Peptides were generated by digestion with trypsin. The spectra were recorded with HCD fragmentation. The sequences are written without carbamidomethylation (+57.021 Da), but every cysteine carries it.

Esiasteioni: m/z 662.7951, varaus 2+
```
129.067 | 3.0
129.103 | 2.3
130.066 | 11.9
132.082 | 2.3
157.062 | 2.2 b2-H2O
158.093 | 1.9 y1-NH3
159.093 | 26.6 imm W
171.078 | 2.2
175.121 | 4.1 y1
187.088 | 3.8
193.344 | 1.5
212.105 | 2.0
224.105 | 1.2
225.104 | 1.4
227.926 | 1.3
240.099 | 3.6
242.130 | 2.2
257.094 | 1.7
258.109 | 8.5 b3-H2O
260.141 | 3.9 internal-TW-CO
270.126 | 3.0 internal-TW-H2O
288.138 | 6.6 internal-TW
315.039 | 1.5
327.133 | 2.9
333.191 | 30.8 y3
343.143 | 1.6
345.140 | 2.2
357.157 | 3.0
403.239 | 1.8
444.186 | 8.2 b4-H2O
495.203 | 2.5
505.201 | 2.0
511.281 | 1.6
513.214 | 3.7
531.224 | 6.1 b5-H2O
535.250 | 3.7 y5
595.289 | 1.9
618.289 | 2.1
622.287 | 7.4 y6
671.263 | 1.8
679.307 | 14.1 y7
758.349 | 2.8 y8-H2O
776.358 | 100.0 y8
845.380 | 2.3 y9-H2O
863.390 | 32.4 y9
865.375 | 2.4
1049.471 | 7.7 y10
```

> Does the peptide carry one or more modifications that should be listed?
None to report.

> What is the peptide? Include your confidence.
SSTWSPGSSDTGR (0.99)

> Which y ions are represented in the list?
y1, y3, y5, y6, y7, y8, y9 and y10.

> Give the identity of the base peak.
m/z 776.358, ion y8, the last 8 residues (PGSSDTGR), charge 1+.

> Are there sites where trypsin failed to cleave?
Zero.